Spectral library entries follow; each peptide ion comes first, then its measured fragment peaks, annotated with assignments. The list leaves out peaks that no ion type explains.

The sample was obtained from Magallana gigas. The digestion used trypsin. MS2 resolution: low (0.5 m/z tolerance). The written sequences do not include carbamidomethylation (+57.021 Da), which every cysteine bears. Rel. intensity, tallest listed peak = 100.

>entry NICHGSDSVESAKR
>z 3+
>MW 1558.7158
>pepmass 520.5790
Product m/z | rel. int. (%) | ion
:-: | :-: | :-:
175.14 | 5 | y1
200.19 | 10 | a2
388.63 | 11 | y7++
445.13 | 24 | y12+++
461.38 | 14 | y4
462.47 | 5 | y4 13C
486.04 | 54 | b9++
489.97 | 12 | y9++
508.12 | 24 | b4-NH3
586.94 | 36 | y11++
590.37 | 24 | y5
591.40 | 7 | y5 13C
667.00 | 100 | y12++
784.35 | 5 | b7
//
Assignment confidence: 99%

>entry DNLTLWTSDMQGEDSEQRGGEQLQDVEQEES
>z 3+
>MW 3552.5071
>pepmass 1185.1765
Product m/z | rel. int. (%) | ion
:-: | :-: | :-:
492.32 | 7 | y4
539.25 | 8 | b5-H2O
621.30 | 8 | y5
726.28 | 8 | b6-NH3
743.38 | 14 | b6
844.53 | 11 | b7
866.65 | 8 | y15++
1031.86 | 11 | y18++
1076.28 | 8 | y9
1125.16 | 68 | y20++
1159.50 | 8 | b10-H2O
1166.67 | 24 | b21-H2O++
1204.61 | 7 | y10
1239.73 | 15 | b22++
1305.53 | 15 | b11
1306.56 | 8 | b11 13C
1345.66 | 19 | b12-NH3
1351.23 | 14 | b24-H2O++
1355.73 | 43 | y24++
1360.33 | 52 | b24++
1406.34 | 99 | y25++
1417.68 | 14 | b25++
1447.54 | 21 | y13
1458.19 | 16 | b26-H2O++
1467.33 | 92 | b26++
1499.31 | 100 | y26++
1555.72 | 24 | y27++
1595.73 | 17 | b28++
1606.68 | 11 | b14
1660.35 | 13 | b29++
//
Assignment confidence: 99%